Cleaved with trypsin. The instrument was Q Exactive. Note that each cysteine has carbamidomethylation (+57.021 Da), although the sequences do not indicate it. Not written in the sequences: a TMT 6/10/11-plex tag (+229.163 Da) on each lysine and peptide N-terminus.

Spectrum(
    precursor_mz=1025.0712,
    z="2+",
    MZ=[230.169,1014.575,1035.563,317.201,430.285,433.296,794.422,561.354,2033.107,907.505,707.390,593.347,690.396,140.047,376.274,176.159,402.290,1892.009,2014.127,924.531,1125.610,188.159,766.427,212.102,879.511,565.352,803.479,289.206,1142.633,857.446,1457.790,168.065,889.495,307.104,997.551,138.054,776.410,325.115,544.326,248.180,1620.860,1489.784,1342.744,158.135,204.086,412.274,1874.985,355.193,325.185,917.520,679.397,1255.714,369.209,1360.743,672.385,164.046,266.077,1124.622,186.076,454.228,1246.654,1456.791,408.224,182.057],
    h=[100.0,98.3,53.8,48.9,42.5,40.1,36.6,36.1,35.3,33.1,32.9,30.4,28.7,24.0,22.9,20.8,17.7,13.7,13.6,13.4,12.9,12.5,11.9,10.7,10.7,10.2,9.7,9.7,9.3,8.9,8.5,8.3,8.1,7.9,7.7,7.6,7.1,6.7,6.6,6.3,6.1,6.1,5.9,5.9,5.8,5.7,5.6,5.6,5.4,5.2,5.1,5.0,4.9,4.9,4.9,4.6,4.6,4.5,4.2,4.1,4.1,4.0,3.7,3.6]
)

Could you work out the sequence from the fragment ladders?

In neutral form, the 2+ precursor at m/z 1025.0712 has a mass of 2048.128 Da.

y ions in order from the C-terminus, measured from water plus a proton (19.018):
y1 376.274: +357.256 = K(+229.16)
y2 433.296: +57.022 = G
y3 561.354: +128.058 = Q
y4 690.396: +129.042 = E
y5 803.479: +113.083 = L/I
y6 917.520: +114.041 = N
y7 1014.575: +97.055 = P
y8 1142.633: +128.058 = Q
y9 1255.714: +113.081 = L/I
y10 1342.744: +87.030 = S
y11 1456.791: +114.047 = N
MH+ exceeds the last y ion by 592.34, corresponding to residues left unassigned

b ions read from the N-terminal end; the starting point is a proton (1.007):
b1 317.201: +316.194 = S with the terminal +229.16
b2 430.285: +113.084 = L/I
b3 593.347: +163.062 = Y
b4 707.390: +114.043 = N
b5 794.422: +87.032 = S
b6 907.505: +113.083 = L/I
b7 1035.563: +128.058 = Q
b9 1246.654: +211.091 = a gap, perhaps N + P

matched_peptide = SLYNSLQPNIEQGK; calculated_mass = 2048.131 Da. The mass differences alone cannot distinguish L from I.

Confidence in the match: confident
Peak labels:
m/z 212.102: internal PN
m/z 230.169: intact tag
m/z 289.206: a1
m/z 317.201: b1
m/z 325.185: internal PNI
m/z 376.274: y1
m/z 402.290: a2
m/z 412.274: b2-H2O
m/z 430.285: b2
m/z 433.296: y2
m/z 454.228: internal PNIE
m/z 544.326: y3-NH3
m/z 561.354: y3
m/z 565.352: a3
m/z 593.347: b3
m/z 672.385: y4-H2O
m/z 679.397: a4
m/z 690.396: y4
m/z 707.390: b4
m/z 766.427: a5
m/z 776.410: b5-H2O
m/z 794.422: b5
m/z 803.479: y5
m/z 879.511: a6
m/z 889.495: b6-H2O
m/z 907.505: b6
m/z 917.520: y6
m/z 997.551: y7-NH3
m/z 1014.575: y7
m/z 1035.563: b7
m/z 1124.622: y8-H2O
m/z 1125.610: y8-NH3
m/z 1142.633: y8
m/z 1246.654: b9
m/z 1255.714: y9
m/z 1342.744: y10
m/z 1456.791: y11